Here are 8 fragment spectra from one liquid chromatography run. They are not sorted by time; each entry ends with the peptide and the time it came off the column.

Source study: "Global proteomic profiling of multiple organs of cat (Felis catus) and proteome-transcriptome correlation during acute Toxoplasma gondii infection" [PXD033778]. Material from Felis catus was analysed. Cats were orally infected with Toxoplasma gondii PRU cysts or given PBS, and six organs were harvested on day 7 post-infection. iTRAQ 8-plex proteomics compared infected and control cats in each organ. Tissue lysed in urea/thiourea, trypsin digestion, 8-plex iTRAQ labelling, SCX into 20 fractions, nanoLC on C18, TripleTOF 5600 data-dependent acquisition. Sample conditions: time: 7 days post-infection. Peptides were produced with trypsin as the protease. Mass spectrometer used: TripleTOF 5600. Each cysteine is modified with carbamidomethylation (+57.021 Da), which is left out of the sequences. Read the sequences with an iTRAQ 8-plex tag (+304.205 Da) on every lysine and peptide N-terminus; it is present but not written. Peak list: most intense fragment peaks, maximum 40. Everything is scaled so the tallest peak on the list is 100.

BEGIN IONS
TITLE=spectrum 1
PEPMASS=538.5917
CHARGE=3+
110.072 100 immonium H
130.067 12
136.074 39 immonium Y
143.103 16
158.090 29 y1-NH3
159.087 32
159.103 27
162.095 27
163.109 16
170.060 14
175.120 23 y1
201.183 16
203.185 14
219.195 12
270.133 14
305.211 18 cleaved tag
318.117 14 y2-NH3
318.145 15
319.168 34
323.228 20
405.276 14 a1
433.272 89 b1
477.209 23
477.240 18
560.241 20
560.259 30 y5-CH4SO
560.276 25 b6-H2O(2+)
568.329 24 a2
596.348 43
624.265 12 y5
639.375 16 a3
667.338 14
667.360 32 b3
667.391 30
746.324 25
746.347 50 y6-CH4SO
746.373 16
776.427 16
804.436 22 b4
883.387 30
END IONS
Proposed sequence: QYAHWM(ox)AACR [good, 95%]
Eluted at 20.4 min

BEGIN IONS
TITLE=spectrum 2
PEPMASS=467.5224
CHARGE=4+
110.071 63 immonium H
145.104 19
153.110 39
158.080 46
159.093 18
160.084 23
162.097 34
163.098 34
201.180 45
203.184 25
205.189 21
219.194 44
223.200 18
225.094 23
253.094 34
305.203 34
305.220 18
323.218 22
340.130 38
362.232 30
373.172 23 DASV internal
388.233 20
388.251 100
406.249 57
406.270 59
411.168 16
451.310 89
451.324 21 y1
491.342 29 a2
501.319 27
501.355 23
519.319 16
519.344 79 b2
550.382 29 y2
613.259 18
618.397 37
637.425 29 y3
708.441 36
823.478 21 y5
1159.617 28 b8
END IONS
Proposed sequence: TLVTTSHDASVK [firm, 99%]
Eluted at 19.4 min

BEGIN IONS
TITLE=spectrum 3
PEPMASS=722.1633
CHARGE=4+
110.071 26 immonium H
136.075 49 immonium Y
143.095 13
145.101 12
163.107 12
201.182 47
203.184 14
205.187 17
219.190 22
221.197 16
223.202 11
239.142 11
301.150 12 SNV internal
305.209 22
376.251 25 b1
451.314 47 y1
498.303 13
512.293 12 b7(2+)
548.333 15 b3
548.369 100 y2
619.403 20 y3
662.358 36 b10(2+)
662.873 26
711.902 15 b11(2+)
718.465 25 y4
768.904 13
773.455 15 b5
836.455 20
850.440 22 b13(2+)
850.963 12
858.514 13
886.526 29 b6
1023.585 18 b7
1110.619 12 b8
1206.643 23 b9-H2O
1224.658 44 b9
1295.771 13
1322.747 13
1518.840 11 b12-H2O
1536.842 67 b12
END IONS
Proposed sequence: ATAPQLHSNVVNYVQQIVAPK [firm, 99%]
Eluted at 41.5 min

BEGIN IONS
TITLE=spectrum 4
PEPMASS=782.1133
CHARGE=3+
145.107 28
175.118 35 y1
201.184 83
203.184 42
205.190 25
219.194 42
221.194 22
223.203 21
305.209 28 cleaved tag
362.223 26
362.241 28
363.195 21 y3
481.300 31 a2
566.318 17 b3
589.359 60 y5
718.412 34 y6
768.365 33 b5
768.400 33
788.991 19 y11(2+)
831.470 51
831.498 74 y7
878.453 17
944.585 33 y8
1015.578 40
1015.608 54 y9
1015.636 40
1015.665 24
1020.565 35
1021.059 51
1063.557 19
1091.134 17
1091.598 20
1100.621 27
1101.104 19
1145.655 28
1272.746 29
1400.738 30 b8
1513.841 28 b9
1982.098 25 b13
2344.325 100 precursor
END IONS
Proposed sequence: GFGSDKEAILELITSR [firm, 99%]
Eluted at 49.5 min

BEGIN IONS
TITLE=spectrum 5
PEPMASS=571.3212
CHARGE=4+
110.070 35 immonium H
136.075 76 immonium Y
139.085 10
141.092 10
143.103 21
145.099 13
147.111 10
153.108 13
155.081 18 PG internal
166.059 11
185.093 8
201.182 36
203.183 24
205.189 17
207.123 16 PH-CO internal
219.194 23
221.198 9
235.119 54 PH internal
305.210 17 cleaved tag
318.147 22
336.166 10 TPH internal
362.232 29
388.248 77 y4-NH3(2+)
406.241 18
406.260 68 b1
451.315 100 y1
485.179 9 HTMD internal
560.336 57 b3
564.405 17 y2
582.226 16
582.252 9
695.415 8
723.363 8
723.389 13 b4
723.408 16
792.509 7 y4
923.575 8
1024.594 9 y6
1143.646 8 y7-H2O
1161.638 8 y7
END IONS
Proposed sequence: TPGYVTTPHTMDLLK [firm, 99%]
Eluted at 33.9 min

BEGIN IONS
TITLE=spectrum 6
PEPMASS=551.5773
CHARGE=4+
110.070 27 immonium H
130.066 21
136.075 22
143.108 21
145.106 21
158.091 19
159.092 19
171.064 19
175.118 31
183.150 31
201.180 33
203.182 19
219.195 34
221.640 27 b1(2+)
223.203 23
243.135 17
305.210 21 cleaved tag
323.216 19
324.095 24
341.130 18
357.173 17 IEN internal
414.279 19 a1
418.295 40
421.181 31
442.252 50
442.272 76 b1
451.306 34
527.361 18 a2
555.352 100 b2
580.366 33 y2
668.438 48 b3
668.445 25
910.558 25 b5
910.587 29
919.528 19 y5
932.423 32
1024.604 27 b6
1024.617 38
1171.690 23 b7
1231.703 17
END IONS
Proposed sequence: HLIIENFIPLEEK [firm, 99%]
Eluted at 45.6 min

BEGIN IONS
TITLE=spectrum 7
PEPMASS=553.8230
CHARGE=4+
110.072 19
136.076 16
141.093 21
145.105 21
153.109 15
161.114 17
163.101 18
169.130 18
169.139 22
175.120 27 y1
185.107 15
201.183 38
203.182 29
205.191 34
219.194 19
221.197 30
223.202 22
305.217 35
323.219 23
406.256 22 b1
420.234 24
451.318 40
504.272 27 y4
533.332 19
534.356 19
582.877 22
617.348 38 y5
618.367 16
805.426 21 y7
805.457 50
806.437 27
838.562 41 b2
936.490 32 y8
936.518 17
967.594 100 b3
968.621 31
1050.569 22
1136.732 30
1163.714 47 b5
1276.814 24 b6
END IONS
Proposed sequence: TKEPVIMSTLETVR [firm, 99%]
Eluted at 37.2 min

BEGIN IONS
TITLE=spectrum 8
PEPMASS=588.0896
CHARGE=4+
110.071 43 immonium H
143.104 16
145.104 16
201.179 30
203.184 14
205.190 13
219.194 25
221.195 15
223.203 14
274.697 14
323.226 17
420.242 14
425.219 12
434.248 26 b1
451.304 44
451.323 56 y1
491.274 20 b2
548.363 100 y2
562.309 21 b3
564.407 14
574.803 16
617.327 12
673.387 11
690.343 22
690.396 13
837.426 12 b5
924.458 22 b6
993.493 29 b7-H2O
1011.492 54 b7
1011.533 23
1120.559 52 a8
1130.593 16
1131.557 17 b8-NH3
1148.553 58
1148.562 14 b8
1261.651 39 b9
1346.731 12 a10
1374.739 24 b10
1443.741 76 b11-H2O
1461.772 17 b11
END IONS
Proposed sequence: EGAQFSSHLISLLNPK [firm, 99%]
Eluted at 44.5 min